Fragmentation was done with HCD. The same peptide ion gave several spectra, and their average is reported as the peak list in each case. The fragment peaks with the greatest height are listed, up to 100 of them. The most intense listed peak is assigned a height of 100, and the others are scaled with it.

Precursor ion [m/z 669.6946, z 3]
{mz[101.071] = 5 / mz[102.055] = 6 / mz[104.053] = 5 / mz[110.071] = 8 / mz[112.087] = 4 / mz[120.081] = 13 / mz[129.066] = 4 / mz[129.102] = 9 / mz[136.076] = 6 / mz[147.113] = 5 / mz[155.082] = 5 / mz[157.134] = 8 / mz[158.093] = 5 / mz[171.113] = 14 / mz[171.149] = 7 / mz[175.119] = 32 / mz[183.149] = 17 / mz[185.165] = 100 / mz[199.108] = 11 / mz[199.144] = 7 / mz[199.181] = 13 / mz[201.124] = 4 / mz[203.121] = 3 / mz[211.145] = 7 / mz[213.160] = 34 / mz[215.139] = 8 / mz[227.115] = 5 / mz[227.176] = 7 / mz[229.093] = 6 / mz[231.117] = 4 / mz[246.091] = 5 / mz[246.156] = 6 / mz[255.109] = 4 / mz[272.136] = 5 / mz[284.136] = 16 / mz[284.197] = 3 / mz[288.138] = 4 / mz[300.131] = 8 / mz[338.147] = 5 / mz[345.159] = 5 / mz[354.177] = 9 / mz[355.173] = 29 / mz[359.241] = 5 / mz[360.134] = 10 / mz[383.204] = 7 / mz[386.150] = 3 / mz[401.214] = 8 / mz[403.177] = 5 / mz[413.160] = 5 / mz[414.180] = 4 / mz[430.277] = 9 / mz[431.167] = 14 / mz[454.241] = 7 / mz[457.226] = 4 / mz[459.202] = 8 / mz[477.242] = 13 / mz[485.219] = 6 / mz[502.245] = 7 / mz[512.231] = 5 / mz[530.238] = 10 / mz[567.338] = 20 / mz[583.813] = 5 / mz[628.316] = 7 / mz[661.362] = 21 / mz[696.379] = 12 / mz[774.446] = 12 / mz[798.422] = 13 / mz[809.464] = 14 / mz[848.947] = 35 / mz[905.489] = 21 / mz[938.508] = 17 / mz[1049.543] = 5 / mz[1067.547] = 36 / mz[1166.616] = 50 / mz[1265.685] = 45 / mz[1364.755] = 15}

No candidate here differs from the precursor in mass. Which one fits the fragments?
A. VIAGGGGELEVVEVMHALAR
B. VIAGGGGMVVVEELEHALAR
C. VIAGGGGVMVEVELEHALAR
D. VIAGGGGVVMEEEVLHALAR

B
Matched fragment ions of the b and y series: 7 for A, 15 for B, 13 for C and 9 for D.

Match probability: 0.99
Fragment matches:
a2 185.165
y10 1166.616
y11 1265.685
y9 1067.547
b2 213.160
y1 175.119
y5 567.338
y8 938.508
y12 1364.755
y7 809.464
y6 696.379
y4 430.277
imm(H) 110.071
VV-CO internal 171.149
VV internal 199.144
GGGG internal 229.093
y2 246.156
imm(E) 102.055
y3 359.241
AG-CO internal 101.071
y1-NH3 158.093
y10²⁺ 583.813
imm(M) 104.053
EHA internal 338.147
GGM internal 246.091
y9-H2O 1049.543
GGMV internal 345.159
GMV internal 288.138
AG internal 129.066
VVEE internal 457.226
imm(R-NH3) 112.087
MV internal 231.117
MV-CO internal 203.121
b3 284.197